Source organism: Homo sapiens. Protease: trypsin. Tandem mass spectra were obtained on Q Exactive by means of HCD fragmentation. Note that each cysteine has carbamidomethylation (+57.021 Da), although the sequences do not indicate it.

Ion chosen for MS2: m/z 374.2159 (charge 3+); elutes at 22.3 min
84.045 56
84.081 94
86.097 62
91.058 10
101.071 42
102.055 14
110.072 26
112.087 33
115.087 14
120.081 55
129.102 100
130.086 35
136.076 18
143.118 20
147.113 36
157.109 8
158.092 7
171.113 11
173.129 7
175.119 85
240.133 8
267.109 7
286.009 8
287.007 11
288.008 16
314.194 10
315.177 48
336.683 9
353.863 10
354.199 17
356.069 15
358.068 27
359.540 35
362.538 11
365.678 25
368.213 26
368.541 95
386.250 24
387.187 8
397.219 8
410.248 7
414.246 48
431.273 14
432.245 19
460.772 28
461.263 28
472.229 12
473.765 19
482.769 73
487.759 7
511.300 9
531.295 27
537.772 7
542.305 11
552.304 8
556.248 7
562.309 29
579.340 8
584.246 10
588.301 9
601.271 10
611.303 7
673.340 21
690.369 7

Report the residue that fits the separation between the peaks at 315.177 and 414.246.
Observed 99.069, residue mass 99.068, matched to valine (V).

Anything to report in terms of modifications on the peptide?
No modification to report.

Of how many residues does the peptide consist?
The peptide has 9 residues.

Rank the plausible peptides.
RTGVQTFRR
Reliability: 99%

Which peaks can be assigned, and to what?
175.119 (y1) | 579.340 (y4) | 354.199 (y5 2+) | 432.245 (y7 2+) | 482.769 (y8 2+) | 315.177 (b3) | 158.092 (b3 2+) | 414.246 (b4) | 542.305 (b5) | 473.765 (b8 2+) | 157.109 (y1-H2O) | 314.194 (y2-NH3) | 461.263 (y3-NH3) | 562.309 (y4-NH3) | 690.369 (y5-NH3) | 397.219 (b4-NH3) | 386.250 (a4) | 368.213 (precursor-H2O 3+) | 368.541 (precursor-NH3 3+) | 84.045 (immonium Q-NH3) | 101.071 (immonium Q) | 112.087 (immonium R-NH3) | 120.081 (immonium F)

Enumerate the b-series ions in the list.
b3, b4, b5 and b8.

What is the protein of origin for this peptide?
Coatomer subunit alpha (COPA, P53621), residues 281 to 289.

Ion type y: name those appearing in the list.
y1, y4, y5, y7 and y8.